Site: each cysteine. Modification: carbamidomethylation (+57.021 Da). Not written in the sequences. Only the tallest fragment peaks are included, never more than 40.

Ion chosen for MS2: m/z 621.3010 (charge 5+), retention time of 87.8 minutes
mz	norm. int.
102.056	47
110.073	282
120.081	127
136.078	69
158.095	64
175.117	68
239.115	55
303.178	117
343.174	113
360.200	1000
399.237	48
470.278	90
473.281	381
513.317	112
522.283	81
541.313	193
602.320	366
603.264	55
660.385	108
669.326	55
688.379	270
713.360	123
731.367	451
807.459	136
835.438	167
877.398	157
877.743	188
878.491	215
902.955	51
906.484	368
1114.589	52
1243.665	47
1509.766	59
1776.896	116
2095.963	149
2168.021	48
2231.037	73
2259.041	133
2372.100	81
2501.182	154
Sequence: REIAAFFAHVTHETGHMCYIEEIGGAR (confidence 0.99)
Calculated monoisotopic mass: 3101.4600 Da | Intensity explained: 90% | Backbone bonds with an ion: 18 of 26 | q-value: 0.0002
Labelled peaks: 175.117 (y(1) +R); 303.178 (y(3) +GA); 360.200 (y(4) +G); 473.281 (y(5) +I); 602.320 (y(6) +E); 731.367 (y(7) +E); 399.237 (b(3) +REI); 470.278 (b(4) +A); 541.313 (b(5) +A); 688.379 (b(6) +F); 835.438 (b(7) +F); 906.484 (b(8) +A); 522.283 (b(9)++ +H); 1243.665 (b(11) +VT); 1509.766 (b(13) +HE); 902.955 (b(16)++ +TGH); 2095.963 (b(18) +MC); 2259.041 (b(19) +Y); 2372.100 (b(20) +I); 2501.182 (b(21) +E); 877.398 (b(22)+++ +E); 158.095 (y(1)-NH3); 343.174 (y(4)-NH3); 713.360 (y(7)-H2O); 513.317 (a(5)); 660.385 (a(6)); 878.491 (a(8)); 2231.037 (a(19)); 239.115 (TH internal); 102.056 (Imm-E); 110.073 (Imm-H); 120.081 (Imm-F); 136.078 (Imm-Y)

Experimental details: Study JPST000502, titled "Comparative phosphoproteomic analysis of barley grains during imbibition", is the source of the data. Cleavage enzyme: trypsin. The peptides were measured on TripleTOF 5600.